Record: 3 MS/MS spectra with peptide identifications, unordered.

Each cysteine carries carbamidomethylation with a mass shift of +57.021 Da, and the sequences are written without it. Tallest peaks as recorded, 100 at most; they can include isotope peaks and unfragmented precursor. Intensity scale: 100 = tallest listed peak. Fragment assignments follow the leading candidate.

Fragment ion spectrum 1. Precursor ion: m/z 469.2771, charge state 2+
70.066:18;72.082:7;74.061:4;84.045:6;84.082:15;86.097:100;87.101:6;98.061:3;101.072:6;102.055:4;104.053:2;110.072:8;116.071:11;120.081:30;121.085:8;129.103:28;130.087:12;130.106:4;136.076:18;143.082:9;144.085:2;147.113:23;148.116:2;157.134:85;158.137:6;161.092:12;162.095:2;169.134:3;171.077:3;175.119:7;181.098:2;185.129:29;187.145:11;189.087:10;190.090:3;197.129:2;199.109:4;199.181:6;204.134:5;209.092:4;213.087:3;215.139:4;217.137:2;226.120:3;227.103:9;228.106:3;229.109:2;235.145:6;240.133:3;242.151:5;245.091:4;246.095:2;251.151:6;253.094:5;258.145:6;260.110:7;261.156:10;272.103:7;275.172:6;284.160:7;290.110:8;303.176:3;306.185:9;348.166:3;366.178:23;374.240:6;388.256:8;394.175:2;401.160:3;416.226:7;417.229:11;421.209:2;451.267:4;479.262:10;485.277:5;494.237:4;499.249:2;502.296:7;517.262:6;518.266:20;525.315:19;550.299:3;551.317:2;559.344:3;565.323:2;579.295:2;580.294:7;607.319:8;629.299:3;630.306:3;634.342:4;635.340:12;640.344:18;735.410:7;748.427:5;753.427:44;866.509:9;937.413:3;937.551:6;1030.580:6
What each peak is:
m/z 147.113: y1
m/z 275.172: y2
m/z 388.256: y3
m/z 525.315: y4
m/z 640.344: y5
m/z 753.427: y6
m/z 866.509: y7
m/z 185.129: b2
m/z 550.299: b5
m/z 129.103: y1-H2O
m/z 130.087: y1-NH3
m/z 258.145: y2-NH3
m/z 735.410: y6-H2O
m/z 157.134: a2
m/z 937.551: prec
m/z 242.151: internal LQ
m/z 251.151: internal HL
m/z 253.094: internal DH
m/z 366.178: internal LDH
m/z 479.262: internal LLDH
m/z 494.237: internal DHLQ
m/z 84.045: immonium Q-NH3
m/z 84.082: immonium K-NH3
m/z 86.097: immonium L/I
m/z 101.072: immonium Q
m/z 110.072: immonium H
m/z 87.101: immonium L/I iso1
m/z 130.106: y1-H2O iso1
m/z 148.116: y1 iso1
m/z 158.137: a2 iso1
First choice: ALLDHLQK - firm
Bond coverage: 7 of 7
Precursor neutral mass: 936.540 Da

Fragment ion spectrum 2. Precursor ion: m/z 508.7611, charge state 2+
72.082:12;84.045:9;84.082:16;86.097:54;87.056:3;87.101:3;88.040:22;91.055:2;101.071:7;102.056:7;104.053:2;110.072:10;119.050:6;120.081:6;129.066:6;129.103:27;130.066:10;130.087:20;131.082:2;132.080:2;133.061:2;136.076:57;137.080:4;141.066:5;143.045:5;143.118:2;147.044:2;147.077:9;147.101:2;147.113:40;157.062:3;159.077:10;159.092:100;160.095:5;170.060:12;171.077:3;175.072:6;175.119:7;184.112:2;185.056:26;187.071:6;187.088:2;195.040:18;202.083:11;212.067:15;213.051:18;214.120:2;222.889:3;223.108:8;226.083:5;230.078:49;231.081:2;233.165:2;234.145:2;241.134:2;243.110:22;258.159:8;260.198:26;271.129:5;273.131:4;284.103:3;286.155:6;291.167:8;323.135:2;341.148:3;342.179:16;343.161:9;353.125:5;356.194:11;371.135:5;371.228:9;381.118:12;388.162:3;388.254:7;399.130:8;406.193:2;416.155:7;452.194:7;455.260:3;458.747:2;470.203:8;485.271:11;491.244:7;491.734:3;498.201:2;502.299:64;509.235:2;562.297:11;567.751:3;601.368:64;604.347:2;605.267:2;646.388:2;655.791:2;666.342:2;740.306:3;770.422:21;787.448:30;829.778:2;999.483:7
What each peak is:
m/z 147.113: y1
m/z 260.198: y2
m/z 388.254: y3
m/z 502.299: y4
m/z 601.368: y5
m/z 787.448: y6
m/z 230.078: b2
m/z 416.155: b3
m/z 129.103: y1-H2O
m/z 130.087: y1-NH3
m/z 371.228: y3-NH3
m/z 485.271: y4-NH3
m/z 770.422: y6-NH3
m/z 212.067: b2-H2O
m/z 213.051: b2-NH3
m/z 399.130: b3-NH3
m/z 498.201: b4-NH3
m/z 740.306: b6-NH3
m/z 88.040: a1
m/z 202.083: a2
m/z 388.162: a3
m/z 214.120: internal VN
m/z 243.110: internal NQ
m/z 258.159: internal WV-CO
m/z 286.155: internal WV
m/z 342.179: internal VNQ
m/z 356.194: internal NQL
m/z 455.260: internal VNQL
m/z 72.082: immonium V
m/z 84.045: immonium Q-NH3
m/z 84.082: immonium K-NH3
m/z 86.097: immonium L/I
m/z 87.056: immonium N
m/z 101.071: immonium Q
m/z 159.092: immonium W
m/z 87.101: immonium L/I iso1
m/z 160.095: immonium W iso1
m/z 231.081: b2 iso1
First choice: DNWVNQLK - firm
Bond coverage: 6 of 7
Precursor neutral mass: 1015.508 Da

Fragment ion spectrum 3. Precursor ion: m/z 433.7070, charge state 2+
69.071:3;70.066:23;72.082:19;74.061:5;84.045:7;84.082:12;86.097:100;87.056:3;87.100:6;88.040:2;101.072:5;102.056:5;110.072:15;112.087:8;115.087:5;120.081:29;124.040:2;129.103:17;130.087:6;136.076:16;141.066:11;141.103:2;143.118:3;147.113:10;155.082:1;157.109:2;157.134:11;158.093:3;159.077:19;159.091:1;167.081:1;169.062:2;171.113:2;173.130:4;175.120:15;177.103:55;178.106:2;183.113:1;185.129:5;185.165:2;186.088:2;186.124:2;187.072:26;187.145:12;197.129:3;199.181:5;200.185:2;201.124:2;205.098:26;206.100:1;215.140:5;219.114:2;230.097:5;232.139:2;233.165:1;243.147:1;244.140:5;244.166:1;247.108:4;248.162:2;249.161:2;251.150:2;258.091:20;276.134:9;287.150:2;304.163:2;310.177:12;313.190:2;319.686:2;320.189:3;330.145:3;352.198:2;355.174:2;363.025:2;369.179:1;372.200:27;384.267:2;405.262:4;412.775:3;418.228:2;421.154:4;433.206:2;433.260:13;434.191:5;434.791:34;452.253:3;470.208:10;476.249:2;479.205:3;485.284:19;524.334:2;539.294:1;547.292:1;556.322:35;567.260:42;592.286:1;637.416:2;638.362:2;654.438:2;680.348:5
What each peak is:
m/z 147.113: y1
m/z 310.177: y2
m/z 470.208: y3
m/z 567.260: y4
m/z 680.348: y5
m/z 187.072: b2
m/z 129.103: y1-H2O
m/z 130.087: y1-NH3
m/z 169.062: b2-H2O
m/z 159.077: a2
m/z 421.154: internal PCY
m/z 70.066: immonium P
m/z 84.045: immonium E-H2O
m/z 84.082: immonium K-NH3
m/z 86.097: immonium L/I
m/z 102.056: immonium E
m/z 136.076: immonium Y
m/z 87.100: immonium L/I iso1
First choice: GEIPCYK - good
Bond coverage: 5 of 6
Precursor neutral mass: 865.399 Da

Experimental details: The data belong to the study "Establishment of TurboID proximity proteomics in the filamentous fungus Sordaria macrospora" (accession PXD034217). The sample was obtained from Sordaria macrospora. Mycelium ground in liquid nitrogen, lysed, SDS-denatured; biotinylated proteins enriched on Strep-Tactin Sepharose, short SDS-PAGE, in-gel trypsin digest, C18 StageTips; nanoLC C18 50 cm, Q Exactive HF, HCD, label-free quantification (MaxQuant). Digestion protease: trypsin. Analysis was carried out on Q Exactive HF. Fragment peaks have been charge-reduced to 1+ wherever their charge could be determined.